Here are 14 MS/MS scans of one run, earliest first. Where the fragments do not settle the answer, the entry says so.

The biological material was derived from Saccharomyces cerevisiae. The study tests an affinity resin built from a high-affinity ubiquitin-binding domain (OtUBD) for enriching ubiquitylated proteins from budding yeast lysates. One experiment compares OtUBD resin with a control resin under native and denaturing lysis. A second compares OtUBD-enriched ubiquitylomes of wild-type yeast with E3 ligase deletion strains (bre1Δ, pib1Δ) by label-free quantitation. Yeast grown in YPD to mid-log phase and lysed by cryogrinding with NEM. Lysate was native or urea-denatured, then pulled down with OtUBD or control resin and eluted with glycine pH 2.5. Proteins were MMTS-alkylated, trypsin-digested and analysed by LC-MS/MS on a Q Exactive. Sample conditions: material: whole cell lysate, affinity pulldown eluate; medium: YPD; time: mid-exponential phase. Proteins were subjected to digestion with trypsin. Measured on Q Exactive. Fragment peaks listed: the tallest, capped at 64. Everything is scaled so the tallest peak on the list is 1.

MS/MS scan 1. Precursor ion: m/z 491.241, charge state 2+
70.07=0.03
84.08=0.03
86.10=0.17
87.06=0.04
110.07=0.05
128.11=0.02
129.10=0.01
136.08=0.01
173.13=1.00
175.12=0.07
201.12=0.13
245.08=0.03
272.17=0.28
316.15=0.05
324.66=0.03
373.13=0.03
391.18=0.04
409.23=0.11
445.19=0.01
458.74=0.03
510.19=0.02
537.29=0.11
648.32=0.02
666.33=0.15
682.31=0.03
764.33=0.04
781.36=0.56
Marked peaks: none made
Possible identities: none found
Measured neutral mass: 980.467 Da

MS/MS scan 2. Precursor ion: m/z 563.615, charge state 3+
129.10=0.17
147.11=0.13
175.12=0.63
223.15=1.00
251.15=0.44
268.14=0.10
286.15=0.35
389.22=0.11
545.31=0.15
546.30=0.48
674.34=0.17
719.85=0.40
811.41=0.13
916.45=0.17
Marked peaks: y(1) = 175.12, y(4) = 545.31, y(5) = 674.34, y(6) = 811.41, y(12)(2+) = 719.85, b(2) = 251.15, a(2) = 223.15
Possible identities:
1. HIPEGTDKHEEQIR: probable
Modifications: none; Share of listed intensity explained: 66%; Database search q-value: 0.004; Measured neutral mass: 1687.823 Da

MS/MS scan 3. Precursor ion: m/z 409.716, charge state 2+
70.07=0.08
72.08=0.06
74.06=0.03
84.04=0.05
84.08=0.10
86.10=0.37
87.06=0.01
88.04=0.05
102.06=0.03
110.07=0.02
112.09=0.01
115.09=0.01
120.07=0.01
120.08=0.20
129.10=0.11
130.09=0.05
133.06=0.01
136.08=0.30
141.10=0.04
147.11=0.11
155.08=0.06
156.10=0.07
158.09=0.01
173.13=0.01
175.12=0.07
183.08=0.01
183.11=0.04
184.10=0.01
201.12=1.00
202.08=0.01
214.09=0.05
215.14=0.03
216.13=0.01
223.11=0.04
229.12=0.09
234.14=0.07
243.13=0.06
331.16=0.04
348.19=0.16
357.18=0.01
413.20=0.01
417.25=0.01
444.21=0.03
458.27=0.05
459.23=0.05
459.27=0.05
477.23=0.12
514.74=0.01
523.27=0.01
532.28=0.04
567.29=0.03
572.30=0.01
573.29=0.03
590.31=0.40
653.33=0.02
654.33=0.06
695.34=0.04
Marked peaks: y(1) = 147.11, y(2) = 234.14, y(3) = 348.19, y(4) = 477.23, y(5) = 590.31, b(2) = 229.12, y(1)-18 = 129.10, y(1)-17 = 130.09, y(2)-18 = 216.13, y(3)-17 = 331.16, y(5)-18 = 572.30, y(5)-17 = 573.29, a(1) = 88.04, a(2) = 201.12, NS internal = 202.08, LE-28 internal = 215.14, LE internal = 243.13, LEN internal = 357.18, LENS internal = 444.21, imm. E-18 = 84.04, imm. K-17 = 84.08, imm. L/I = 86.10, imm. N = 87.06, imm. E = 102.06
Possible identities:
1. DILENSK: probable
Modifications: none; Share of listed intensity explained: 65%; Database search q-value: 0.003; Measured neutral mass: 817.417 Da

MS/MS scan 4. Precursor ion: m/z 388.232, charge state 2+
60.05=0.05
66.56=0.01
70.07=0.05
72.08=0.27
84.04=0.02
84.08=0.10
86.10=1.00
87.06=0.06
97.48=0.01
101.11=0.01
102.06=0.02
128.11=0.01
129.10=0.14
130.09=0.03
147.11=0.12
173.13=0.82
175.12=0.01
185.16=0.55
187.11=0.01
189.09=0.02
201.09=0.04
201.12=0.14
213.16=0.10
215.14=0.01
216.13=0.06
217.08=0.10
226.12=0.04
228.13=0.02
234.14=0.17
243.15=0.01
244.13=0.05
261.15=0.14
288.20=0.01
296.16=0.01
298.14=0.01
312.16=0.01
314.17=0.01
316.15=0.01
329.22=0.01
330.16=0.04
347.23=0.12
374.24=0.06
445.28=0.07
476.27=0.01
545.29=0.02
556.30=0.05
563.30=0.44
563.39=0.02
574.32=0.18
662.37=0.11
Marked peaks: y(1) = 147.11, y(2) = 234.14, y(3) = 347.23, y(4) = 476.27, y(5) = 563.30, y(6) = 662.37, b(2) = 213.16, y(1)-18 = 129.10, y(1)-17 = 130.09, y(2)-18 = 216.13, y(3)-18 = 329.22, y(5)-18 = 545.29, a(2) = 185.16, LS-28 internal = 173.13, VS internal = 187.11, SE-28 internal = 189.09, LS internal = 201.12, SE internal = 217.08, VSE-18 internal = 298.14, SEL-18 internal = 312.16, VSE internal = 316.15, SEL internal = 330.16, imm. S = 60.05, imm. V = 72.08, imm. E-18 = 84.04, imm. K-17 = 84.08, imm. L/I = 86.10, imm. K = 101.11, imm. E = 102.06
Possible identities:
1. LVSELSK: secure
Modifications: none; Share of listed intensity explained: 84%; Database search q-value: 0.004; Measured neutral mass: 774.449 Da

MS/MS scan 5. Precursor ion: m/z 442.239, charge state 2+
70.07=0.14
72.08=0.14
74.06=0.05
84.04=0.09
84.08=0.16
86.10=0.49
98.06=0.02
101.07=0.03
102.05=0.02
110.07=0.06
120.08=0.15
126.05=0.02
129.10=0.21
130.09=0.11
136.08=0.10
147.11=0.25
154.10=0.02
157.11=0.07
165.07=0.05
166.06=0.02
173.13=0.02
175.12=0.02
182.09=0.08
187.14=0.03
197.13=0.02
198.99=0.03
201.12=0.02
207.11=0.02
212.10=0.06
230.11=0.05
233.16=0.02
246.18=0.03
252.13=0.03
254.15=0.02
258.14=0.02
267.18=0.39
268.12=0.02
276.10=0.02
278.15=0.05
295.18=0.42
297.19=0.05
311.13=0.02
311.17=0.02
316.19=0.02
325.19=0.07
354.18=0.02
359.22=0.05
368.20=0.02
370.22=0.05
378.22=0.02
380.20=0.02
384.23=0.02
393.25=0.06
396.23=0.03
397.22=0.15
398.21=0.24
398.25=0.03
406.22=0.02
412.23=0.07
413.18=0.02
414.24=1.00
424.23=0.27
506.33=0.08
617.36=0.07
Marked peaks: none made
Possible identities: unassigned
Measured neutral mass: 882.463 Da

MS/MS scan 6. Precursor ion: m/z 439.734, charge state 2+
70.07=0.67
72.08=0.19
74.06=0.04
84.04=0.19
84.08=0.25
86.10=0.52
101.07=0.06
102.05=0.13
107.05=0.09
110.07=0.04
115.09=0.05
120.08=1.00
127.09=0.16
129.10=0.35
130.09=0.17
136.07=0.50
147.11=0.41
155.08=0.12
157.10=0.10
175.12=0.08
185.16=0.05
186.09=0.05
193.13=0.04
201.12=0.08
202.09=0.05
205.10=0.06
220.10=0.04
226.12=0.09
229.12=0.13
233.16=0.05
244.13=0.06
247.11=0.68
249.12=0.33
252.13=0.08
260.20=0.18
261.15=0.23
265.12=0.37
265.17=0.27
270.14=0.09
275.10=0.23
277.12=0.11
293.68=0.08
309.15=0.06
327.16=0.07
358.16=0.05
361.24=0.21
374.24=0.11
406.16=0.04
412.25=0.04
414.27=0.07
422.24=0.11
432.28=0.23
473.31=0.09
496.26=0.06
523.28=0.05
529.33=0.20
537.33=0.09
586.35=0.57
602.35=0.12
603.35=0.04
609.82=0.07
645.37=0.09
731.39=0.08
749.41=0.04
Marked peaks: y(1) = 147.11, y(2) = 261.15, y(3) = 374.24, y(4) = 473.31, y(5) = 602.35, y(6) = 731.39, b(2) = 277.12, b(3) = 406.16, y(1)-18 = 129.10, y(1)-17 = 130.09, y(2)-17 = 244.13, a(2) = 249.12, EEV internal = 358.16, imm. V = 72.08, imm. E-18 = 84.04, imm. K-17 = 84.08, imm. L/I = 86.10, imm. E = 102.05, imm. F = 120.08
Possible identities:
1. FEEVINK: probable
Modifications: none; Share of listed intensity explained: 40%; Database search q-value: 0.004; Measured neutral mass: 877.453 Da
Apparently also in the isolation window: EYGPATLK, charge 2, m/z 439.73; its peaks: y(2) = 260.20, y(3) = 361.24, y(4) = 432.28, y(5) = 529.33, y(6) = 586.35, y(7) = 749.41

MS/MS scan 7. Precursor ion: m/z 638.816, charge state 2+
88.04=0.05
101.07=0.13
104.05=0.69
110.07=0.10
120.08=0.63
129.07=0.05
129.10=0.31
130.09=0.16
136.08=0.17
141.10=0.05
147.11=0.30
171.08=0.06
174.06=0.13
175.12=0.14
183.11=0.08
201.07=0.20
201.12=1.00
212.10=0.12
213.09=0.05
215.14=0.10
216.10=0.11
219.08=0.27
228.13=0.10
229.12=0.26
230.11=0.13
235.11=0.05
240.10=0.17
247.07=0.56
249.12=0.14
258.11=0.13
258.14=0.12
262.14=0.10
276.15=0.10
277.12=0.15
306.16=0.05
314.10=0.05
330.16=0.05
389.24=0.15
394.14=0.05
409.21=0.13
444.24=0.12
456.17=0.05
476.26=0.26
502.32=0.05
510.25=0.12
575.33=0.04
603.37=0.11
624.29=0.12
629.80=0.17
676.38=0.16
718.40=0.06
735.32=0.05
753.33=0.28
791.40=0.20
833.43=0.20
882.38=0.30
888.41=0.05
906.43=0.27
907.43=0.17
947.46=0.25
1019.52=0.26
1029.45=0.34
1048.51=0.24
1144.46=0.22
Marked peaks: y(1) = 147.11, y(2) = 276.15, y(3) = 389.24, y(4) = 502.32, y(5) = 603.37, y(6) = 718.40, y(7) = 833.43, y(8) = 947.46, y(9) = 1048.51, b(2) = 229.12, b(3) = 330.16, y(1)-18 = 129.10, y(1)-17 = 130.09, y(2)-18 = 258.14, a(1) = 88.04, a(2) = 201.12, p-18(2+) = 629.80
Possible identities:
1. DLTNDDTLLEK: secure
Modifications: none; Share of listed intensity explained: 31%; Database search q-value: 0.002; Measured neutral mass: 1275.617 Da

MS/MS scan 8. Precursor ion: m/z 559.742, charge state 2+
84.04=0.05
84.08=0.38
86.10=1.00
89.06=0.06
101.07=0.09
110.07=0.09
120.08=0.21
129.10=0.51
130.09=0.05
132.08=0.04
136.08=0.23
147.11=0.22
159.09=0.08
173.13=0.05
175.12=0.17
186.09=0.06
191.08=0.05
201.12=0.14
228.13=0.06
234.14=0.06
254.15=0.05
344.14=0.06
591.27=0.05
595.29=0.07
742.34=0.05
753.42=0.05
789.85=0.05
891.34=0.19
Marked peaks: y(1) = 175.12, y(4) = 595.29, y(5) = 742.34, y(6) = 891.34, b(3) = 228.13, a(2) = 101.07, imm. E-18 = 84.04, imm. F = 120.08, imm. Y = 136.08
Possible identities:
1. AGVC[Methylthio]FEYQR: probable
Modifications: methylthio (MMTS) blocking on C4; Share of listed intensity explained: 27%; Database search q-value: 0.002; Measured neutral mass: 1117.469 Da

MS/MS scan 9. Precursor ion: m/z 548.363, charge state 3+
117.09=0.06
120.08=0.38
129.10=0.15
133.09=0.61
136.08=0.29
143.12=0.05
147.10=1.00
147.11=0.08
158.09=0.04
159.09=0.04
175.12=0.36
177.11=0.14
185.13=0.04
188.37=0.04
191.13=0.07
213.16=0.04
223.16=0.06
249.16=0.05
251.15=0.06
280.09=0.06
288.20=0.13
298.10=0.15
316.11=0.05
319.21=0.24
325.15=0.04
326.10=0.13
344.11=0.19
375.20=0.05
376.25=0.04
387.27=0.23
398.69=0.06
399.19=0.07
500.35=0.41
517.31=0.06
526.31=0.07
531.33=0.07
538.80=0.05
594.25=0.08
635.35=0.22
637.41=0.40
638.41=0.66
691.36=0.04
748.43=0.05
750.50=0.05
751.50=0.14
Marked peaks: none made
Possible identities: no peptide assigned
Measured neutral mass: 1642.067 Da

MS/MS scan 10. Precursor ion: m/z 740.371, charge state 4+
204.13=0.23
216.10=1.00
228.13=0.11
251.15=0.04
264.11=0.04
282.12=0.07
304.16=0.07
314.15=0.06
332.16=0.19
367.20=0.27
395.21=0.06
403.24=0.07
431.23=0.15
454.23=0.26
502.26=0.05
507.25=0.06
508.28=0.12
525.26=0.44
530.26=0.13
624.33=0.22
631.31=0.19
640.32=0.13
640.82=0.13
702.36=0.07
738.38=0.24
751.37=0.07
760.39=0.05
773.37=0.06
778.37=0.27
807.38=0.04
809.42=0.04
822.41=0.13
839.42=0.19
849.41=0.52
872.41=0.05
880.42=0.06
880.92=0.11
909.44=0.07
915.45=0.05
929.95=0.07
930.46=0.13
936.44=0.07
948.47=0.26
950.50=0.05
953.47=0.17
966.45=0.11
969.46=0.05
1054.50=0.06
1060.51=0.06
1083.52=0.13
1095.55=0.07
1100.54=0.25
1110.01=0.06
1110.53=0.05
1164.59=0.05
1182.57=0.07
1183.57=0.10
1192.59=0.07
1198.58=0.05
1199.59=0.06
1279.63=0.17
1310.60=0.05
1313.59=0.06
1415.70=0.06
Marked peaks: none made
Possible identities: unidentified
Measured neutral mass: 2957.455 Da

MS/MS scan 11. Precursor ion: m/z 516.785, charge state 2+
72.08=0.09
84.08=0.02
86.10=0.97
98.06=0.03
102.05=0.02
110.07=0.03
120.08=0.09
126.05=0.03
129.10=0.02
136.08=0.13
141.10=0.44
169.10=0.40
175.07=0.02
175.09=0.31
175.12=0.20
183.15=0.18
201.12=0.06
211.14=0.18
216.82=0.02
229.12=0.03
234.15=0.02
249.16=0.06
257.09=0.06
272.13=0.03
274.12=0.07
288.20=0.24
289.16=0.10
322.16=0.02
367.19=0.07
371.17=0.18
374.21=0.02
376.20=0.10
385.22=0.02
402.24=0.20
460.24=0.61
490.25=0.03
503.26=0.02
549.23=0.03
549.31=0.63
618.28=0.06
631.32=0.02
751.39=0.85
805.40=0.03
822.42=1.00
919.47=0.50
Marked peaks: y(1) = 175.12, y(2) = 289.16, y(3) = 402.24, b(5) = 631.32, y(2)-17 = 272.13, y(3)-17 = 385.22, imm. L/I = 86.10, imm. E = 102.05
Possible identities:
1. TLEMRLNR: outside chance
2. LTEMRLNR: outside chance
These differ by one swap of neighbours.
Measured neutral mass: 1031.555 Da

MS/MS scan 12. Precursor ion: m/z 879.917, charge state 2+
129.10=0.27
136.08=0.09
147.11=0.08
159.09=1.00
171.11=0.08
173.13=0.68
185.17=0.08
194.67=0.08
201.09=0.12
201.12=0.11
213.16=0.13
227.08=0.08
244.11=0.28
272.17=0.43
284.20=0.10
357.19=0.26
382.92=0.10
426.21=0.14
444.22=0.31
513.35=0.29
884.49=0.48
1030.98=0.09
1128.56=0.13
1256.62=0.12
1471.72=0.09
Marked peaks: none made
Possible identities: unknown
Measured neutral mass: 1757.819 Da

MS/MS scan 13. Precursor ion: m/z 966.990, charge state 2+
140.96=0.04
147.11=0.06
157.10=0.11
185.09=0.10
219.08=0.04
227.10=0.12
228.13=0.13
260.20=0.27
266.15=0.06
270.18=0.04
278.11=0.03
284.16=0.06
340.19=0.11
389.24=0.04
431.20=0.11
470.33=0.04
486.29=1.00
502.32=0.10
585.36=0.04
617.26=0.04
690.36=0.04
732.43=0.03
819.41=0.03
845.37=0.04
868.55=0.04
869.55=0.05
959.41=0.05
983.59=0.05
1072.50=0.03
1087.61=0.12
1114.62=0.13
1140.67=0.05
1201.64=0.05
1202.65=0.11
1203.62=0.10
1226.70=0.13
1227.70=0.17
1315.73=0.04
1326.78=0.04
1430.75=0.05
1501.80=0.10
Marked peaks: none made
Possible identities: unidentified
Measured neutral mass: 1931.965 Da

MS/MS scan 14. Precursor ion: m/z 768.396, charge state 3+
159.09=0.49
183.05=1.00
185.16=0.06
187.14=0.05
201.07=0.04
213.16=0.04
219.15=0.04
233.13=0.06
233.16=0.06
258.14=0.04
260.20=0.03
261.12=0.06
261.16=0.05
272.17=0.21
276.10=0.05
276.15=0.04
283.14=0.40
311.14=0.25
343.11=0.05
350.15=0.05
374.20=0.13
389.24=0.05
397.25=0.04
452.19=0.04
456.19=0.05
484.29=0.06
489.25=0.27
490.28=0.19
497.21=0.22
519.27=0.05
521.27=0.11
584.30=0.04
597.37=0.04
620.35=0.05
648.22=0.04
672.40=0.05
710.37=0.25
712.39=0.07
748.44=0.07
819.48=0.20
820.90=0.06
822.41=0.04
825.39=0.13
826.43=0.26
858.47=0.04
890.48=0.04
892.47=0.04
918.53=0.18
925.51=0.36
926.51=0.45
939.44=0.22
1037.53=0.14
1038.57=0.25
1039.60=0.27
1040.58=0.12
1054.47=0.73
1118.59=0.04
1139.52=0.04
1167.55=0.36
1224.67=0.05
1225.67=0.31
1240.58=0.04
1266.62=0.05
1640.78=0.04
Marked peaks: none made
Possible identities: not identified
Measured neutral mass: 2302.166 Da